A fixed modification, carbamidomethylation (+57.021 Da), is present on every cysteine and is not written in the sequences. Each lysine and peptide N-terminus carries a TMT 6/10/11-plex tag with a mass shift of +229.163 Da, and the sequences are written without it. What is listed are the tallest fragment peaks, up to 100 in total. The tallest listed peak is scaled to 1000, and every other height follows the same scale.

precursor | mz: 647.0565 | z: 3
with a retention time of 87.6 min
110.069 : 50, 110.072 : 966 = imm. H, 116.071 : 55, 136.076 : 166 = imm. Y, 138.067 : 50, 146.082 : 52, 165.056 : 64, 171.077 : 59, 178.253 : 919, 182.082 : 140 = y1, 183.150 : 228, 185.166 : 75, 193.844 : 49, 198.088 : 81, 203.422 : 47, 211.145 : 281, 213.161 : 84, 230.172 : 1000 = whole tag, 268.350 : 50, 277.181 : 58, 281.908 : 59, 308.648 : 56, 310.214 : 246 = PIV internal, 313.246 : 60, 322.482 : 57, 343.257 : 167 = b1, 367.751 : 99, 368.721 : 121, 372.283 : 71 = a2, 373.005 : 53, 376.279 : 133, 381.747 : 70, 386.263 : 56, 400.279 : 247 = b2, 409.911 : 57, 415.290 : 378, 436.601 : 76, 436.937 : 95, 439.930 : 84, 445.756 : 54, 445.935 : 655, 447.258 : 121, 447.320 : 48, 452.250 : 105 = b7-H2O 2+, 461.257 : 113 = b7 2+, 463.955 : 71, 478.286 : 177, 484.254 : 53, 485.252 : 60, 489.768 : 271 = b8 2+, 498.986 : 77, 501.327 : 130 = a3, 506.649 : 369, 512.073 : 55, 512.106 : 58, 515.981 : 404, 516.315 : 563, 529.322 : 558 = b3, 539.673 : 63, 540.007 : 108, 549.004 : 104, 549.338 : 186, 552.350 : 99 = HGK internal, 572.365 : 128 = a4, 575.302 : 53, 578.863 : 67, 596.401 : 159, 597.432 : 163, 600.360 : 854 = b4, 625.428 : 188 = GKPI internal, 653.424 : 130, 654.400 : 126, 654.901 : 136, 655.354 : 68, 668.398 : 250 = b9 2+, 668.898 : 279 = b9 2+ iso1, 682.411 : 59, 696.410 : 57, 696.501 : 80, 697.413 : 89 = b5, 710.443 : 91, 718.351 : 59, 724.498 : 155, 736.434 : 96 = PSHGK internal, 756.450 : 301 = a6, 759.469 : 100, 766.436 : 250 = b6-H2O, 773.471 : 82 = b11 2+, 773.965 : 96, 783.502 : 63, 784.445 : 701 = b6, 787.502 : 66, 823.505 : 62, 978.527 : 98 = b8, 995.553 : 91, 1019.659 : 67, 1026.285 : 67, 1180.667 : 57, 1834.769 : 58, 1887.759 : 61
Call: LGEAPSHGKPIVLY (almost certain)
Modified residues: only the fixed ones; Theoretical neutral mass: 1938.1344 Da; Mass error: +6.8 ppm; Explained intensity: 46%; Backbone bonds with an ion: 11 of 13; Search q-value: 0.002; Precursor neutral mass: 1938.148 Da; Peptide ends: one end was not made by the enzyme

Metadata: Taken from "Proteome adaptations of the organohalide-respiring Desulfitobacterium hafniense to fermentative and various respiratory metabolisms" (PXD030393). Derived from Desulfitobacterium hafniense DCB-2. Sample conditions: strain: DCB-2; material: cells; extract: OFF-Gel peptide fraction; fraction: 09. The enzyme used for digestion was trypsin. Setup: Orbitrap Fusion Lumos, HCD.